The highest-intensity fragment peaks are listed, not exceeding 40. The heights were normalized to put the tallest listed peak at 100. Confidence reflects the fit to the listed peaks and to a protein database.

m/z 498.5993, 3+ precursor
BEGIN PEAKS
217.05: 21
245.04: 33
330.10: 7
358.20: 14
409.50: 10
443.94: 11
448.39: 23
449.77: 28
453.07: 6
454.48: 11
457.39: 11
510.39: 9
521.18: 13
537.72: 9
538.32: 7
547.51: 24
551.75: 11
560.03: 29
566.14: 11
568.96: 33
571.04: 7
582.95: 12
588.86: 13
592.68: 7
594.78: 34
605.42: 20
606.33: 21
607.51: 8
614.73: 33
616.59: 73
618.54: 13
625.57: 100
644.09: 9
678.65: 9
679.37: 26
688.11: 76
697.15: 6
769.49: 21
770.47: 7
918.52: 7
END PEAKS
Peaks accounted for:
ion	m/z
y10²⁺	568.96
y11²⁺	625.57
b2	245.04
b3	358.20
b4	457.39
b7	769.49
b8²⁺	449.77
b10²⁺	571.04
b11²⁺	614.73
b12²⁺	688.11
y9-H2O²⁺	510.39
y10-H2O²⁺	560.03
y11-H2O²⁺	616.59
b11-H2O²⁺	605.42
a2	217.05
a3	330.10
b7 13C	770.47
Proposed sequence: DEIVKALKENSFT, almost certain
Modified residues: none | Calculated monoisotopic mass: 1492.7773 Da | Precursor mass error: -0.8 ppm | Bond coverage: 8 of 12 | Species: Schizosaccharomyces pombe | Neutral mass: 1492.776 Da | Residues whose order the peaks leave open: D1-E2, K5-L7, E9-N10

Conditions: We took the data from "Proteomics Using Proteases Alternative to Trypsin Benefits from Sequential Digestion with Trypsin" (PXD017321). Taxonomy: Schizosaccharomyces pombe OY26. Experimental condition: strain: oy26; material: whole cell lysate; extract: in-gel digest with AspN. Enzyme: Asp-N. Instrument and fragmentation method: LTQ Orbitrap Elite, CID. Low-resolution MS/MS; allow 0.5 m/z on fragment masses.